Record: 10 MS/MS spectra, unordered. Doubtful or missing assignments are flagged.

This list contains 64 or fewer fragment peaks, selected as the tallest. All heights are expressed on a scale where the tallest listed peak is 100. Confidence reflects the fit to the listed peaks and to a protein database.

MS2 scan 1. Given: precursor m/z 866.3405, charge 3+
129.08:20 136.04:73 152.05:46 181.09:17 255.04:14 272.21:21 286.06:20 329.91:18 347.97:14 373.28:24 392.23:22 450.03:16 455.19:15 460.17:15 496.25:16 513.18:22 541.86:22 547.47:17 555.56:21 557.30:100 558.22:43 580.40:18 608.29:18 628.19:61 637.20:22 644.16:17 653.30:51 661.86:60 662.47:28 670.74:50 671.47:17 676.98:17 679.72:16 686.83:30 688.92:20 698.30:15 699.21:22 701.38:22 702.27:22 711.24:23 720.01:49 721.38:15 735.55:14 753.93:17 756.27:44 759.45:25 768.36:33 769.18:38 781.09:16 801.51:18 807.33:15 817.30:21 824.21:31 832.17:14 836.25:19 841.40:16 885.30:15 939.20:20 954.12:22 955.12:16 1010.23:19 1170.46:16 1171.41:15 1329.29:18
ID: GTQRS[+79.9663]DVDSSSESES[+79.9663]EGAAPSTPR (possible) or GT[+79.9663]QRSDVDSSSESES[+79.9663]EGAAPSTPR (unlikely) or GTQRS[+79.9663]DVDSSSES[+79.9663]ESEGAAPSTPR (unlikely) or GTQRS[+79.9663]DVDSSS[+79.9663]ESESEGAAPSTPR (unlikely)
Matched peaks for the first candidate: 255.04 -> y2-NH3; 272.21 -> y2; 460.17 -> y4; 557.30 -> y5 or b10++; 628.19 -> y6; 699.21 -> y7 or y13++; 756.27 -> y8; 824.21 -> b7; 885.30 -> y9; 939.20 -> b8; 1170.46 -> y12-H3PO4; 1329.29 -> b12

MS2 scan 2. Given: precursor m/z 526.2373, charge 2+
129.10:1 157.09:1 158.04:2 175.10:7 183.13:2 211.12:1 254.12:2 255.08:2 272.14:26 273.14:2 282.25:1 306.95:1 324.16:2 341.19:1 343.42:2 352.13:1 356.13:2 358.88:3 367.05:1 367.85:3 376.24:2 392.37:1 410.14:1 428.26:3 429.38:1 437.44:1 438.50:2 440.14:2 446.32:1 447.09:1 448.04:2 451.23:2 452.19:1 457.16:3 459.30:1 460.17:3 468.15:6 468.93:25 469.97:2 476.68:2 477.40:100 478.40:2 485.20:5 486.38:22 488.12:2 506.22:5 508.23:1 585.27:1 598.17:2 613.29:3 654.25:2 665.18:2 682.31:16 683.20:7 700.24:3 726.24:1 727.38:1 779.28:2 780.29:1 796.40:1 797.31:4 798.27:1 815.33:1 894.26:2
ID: RAQEQS[+79.9663]PR (confident)
Backbone bonds with an ion: 5 of 7; Source protein: Cytokine-like nuclear factor N-PAC (Glyr1, Q922P9)
Matched peaks: 175.10 -> y1; 255.08 -> y2-NH3; 272.14 -> y2; 341.19 -> y3-H3PO4; 356.13 -> b3; 457.16 -> a4; 468.15 -> b4-NH3; 477.40 -> precursor-H3PO4++; 485.20 -> b4; 613.29 -> b5; 682.31 -> b6-H3PO4; 683.20 -> b6-H3PO4 iso1; 797.31 -> y7-H3PO4; 798.27 -> y7-H3PO4 iso1

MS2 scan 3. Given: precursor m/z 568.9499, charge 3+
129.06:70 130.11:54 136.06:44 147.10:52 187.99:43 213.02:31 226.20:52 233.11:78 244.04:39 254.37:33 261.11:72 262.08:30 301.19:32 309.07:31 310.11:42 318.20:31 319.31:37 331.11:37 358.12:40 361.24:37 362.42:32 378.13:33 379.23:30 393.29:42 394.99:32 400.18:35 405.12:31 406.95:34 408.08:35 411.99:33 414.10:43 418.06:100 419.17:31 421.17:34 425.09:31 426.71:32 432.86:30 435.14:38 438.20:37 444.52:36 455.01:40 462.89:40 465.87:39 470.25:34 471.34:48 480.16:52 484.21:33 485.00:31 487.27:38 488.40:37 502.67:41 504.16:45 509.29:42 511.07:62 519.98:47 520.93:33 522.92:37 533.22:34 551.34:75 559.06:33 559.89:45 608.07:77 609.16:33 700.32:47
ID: unknown

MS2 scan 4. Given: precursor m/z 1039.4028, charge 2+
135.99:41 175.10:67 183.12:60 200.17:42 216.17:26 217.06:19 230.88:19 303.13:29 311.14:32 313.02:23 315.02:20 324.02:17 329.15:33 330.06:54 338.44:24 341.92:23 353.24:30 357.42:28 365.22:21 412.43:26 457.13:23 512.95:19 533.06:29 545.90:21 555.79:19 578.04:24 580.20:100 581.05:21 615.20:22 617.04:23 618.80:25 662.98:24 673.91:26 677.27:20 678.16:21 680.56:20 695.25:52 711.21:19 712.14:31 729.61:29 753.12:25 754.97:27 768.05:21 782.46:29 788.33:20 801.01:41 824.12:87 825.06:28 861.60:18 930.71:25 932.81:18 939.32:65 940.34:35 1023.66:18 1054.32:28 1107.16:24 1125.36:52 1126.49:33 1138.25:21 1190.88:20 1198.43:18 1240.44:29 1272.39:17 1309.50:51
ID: LSQVNES[+79.9663]DADDEDNYGAR (confident)
Backbone bonds with an ion: 10 of 17; Source protein: Protocadherin Fat 4 (Fat4, Q2PZL6)
Matched peaks: 135.99 -> imm(Y); 175.10 -> y1; 183.12 -> b2-H2O; 303.13 -> y3; 311.14 -> b3-H2O; 329.15 -> b3; 580.20 -> y5; 581.05 -> y5 iso1; 677.27 -> y6-H2O; 678.16 -> y6-NH3; 695.25 -> y6; 824.12 -> y7; 825.06 -> y7 iso1; 939.32 -> y8; 940.34 -> y8 iso1; 1054.32 -> y9; 1125.36 -> y10; 1126.49 -> y10 iso1; 1240.44 -> y11; 1309.50 -> y12-H3PO4

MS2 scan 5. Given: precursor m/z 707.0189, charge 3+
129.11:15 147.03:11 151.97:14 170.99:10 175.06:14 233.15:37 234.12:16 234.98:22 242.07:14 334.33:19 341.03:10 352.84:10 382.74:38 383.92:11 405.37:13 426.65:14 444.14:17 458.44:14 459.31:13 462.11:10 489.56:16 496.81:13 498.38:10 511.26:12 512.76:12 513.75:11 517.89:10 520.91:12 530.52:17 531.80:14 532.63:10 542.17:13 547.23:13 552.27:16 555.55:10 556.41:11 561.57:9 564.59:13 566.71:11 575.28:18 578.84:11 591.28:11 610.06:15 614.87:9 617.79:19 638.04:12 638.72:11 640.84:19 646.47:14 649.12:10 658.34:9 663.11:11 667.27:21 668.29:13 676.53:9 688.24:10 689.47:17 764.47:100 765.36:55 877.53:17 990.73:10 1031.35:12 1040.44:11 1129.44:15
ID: unknown

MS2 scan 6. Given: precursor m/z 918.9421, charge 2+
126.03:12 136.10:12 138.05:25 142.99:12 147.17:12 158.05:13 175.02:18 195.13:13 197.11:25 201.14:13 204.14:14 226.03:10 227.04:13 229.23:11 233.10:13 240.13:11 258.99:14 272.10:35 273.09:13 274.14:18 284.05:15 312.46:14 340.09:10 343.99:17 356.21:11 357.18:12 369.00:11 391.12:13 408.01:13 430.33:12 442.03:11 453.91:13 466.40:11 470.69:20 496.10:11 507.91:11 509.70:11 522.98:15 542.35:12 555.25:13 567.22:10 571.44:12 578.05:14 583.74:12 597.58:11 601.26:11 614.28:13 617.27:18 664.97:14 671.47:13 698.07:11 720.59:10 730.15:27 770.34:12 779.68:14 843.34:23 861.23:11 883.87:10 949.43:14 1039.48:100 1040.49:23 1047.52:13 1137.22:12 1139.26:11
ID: AALDDDVPVLLFES[+79.9663]PR (confident)
Backbone bonds with an ion: 4 of 15; Source protein: Microcephalin (Mcph1, Q7TT79)
Matched peaks: 142.99 -> b2; 158.05 -> y1-NH3; 175.02 -> y1; 272.10 -> y2; 601.26 -> b6; 617.27 -> y5-H3PO4; 843.34 -> y7-H3PO4; 1039.48 -> y9-H3PO4

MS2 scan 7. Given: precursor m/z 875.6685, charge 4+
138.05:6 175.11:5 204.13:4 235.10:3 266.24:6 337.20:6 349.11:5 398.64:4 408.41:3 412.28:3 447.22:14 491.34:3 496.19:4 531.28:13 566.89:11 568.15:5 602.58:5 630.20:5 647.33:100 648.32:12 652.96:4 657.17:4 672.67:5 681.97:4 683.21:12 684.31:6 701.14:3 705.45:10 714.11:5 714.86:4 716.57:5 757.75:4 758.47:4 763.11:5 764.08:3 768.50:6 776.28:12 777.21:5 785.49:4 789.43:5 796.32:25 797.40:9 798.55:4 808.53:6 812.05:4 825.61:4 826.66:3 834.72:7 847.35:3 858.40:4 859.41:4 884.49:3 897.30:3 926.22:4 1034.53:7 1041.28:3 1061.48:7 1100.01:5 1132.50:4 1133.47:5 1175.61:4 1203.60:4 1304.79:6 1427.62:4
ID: RPGNEELPPAAATGATSLVAAPHSSSSS[+79.9663]PSKDSSR (likely) or RPGNEELPPAAATGATSLVAAPHSSSS[+79.9663]SPSKDSSR (unlikely) or RPGNEELPPAAATGATSLVAAPHSSS[+79.9663]SSPSKDSSR (unlikely) or RPGNEELPPAAATGATSLVAAPHSS[+79.9663]SSSPSKDSSR (unlikely)
Source protein: GTPase-activating protein and VPS9 domain-containing protein 1 (Gapvd1, Q6PAR5)
Matched peaks for the first candidate: 349.11 -> y3; 398.64 -> b7++; 447.22 -> b8++; 531.28 -> b10++; 566.89 -> b11++; 683.21 -> b6; 684.31 -> b6 iso1; 776.28 -> y7; 777.21 -> y7 iso1; 785.49 -> y16-H3PO4++; 796.32 -> b7; 797.40 -> b7 iso1; 858.40 -> b18-H2O++; 1034.53 -> y20++; 1061.48 -> b10; 1100.01 -> y23-H3PO4++; 1132.50 -> b11; 1203.60 -> b12; 1427.62 -> y14-H3PO4

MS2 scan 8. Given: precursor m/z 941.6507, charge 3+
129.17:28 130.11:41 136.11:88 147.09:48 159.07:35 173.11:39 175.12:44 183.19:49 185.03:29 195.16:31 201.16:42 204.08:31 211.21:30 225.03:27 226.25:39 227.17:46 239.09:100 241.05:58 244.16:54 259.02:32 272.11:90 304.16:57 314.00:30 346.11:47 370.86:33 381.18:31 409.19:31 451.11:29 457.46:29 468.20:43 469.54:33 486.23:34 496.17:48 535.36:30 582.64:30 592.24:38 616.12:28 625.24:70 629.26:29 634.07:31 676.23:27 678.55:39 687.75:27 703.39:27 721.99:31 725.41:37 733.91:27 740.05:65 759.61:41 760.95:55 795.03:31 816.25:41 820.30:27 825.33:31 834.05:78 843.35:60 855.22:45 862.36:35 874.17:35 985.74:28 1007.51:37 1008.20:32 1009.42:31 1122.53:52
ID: IS[+79.9663]VDDYGMDLNS[+79.9663]DDS[+79.9663]TDDESHPR (unlikely) or ISVDDY[+79.9663]GMDLNS[+79.9663]DDS[+79.9663]TDDESHPR (unlikely) or IS[+79.9663]VDDYGMDLNSDDS[+79.9663]T[+79.9663]DDESHPR (unlikely) or ISVDDY[+79.9663]GMDLNSDDS[+79.9663]T[+79.9663]DDESHPR (unlikely)
Matched peaks for the first candidate: 136.11 -> imm(Y); 175.12 -> y1; 272.11 -> y2; 409.19 -> y3; 496.17 -> y4; 625.24 -> y5; 760.95 -> y12++; 855.22 -> y7; 874.17 -> y14++

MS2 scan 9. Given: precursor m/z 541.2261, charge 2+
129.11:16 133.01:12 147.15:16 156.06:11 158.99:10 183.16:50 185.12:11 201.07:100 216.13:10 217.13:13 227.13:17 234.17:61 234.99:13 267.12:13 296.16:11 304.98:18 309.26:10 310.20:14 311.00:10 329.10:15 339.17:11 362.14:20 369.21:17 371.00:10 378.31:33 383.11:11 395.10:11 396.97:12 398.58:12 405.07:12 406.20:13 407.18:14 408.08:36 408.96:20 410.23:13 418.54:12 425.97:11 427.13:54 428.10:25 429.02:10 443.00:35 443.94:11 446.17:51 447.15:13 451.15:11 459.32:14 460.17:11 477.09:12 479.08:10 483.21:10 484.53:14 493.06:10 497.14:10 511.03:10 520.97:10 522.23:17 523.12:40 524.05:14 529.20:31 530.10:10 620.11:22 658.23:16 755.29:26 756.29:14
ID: EVPET[+79.9663]PDSK (confident)
Backbone bonds with an ion: 4 of 8; Source protein: 17S U2 SnRNP complex component HTATSF1 (Htatsf1, Q8BGC0)
Matched peaks: 129.11 -> y1-H2O; 147.15 -> y1; 201.07 -> a2; 234.17 -> y2; 378.31 -> y7-H3PO4++; 427.13 -> y7++; 446.17 -> y4; 447.15 -> y4 iso1; 529.20 -> y5-H3PO4; 530.10 -> y5-H3PO4 iso1; 658.23 -> y6-H3PO4; 755.29 -> y7-H3PO4

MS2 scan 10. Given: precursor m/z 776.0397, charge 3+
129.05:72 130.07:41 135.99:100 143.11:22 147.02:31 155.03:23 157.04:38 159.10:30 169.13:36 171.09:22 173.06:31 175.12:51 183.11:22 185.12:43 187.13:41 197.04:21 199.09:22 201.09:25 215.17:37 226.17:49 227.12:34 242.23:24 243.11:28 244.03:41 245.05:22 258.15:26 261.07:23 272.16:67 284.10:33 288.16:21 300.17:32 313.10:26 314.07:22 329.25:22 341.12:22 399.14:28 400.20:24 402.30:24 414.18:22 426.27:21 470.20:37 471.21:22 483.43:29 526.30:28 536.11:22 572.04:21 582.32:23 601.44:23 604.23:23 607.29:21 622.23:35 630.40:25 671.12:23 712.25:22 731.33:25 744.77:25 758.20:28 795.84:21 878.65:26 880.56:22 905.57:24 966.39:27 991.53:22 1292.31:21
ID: none found

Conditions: This sample is of Mus musculus origin. The instrument in this experiment was Orbitrap Fusion Lumos. Expect fragment mass errors of up to 0.5 m/z.